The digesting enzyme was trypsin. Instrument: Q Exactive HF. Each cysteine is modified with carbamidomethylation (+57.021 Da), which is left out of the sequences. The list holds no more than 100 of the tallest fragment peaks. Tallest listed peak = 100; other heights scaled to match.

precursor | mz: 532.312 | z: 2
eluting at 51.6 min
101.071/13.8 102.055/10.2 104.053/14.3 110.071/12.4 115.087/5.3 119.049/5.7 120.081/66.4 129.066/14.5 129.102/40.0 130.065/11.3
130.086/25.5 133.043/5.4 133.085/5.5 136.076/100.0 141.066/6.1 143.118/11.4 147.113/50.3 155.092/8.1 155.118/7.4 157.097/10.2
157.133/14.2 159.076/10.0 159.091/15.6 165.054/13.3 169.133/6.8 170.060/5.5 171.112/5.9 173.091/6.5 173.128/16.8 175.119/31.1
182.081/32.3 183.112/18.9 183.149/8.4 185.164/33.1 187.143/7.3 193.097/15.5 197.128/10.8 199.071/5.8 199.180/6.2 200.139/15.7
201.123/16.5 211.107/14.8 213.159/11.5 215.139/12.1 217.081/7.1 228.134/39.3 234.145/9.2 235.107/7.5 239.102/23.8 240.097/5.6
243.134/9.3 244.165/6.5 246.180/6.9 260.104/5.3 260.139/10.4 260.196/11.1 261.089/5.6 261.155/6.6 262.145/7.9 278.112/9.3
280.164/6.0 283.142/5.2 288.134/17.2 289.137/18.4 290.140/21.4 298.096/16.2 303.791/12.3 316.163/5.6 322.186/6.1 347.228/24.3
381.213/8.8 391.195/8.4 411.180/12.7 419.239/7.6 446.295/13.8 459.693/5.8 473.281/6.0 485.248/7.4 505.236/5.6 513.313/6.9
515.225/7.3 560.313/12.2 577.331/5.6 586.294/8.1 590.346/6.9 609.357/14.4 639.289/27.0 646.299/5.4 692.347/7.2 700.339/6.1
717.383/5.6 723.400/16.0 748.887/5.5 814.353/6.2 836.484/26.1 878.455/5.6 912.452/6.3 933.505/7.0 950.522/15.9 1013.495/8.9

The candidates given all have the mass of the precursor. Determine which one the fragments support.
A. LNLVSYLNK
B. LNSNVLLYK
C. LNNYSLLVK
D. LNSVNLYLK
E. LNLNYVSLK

Select E (LNLNYVSLK). The number of matched b and y ions is 6 for A, 4 for B, 6 for C, 5 for D and 10 for E.

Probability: 0.99
What each peak is: 147.113 y1 | 260.196 y2 | 347.228 y3 | 446.295 y4 | 609.357 y5 | 723.400 y6 | 836.484 y7 | 950.522 y8 | 228.134 b2 | 717.383 b6 | 129.102 y1-H2O | 130.086 y1-NH3 | 215.139 y4-NH3++ | 933.505 y8-NH3 | 211.107 b2-NH3 | 200.139 a2 | 391.195 int LNY | 505.236 int NLNY | 136.076 imm(Y)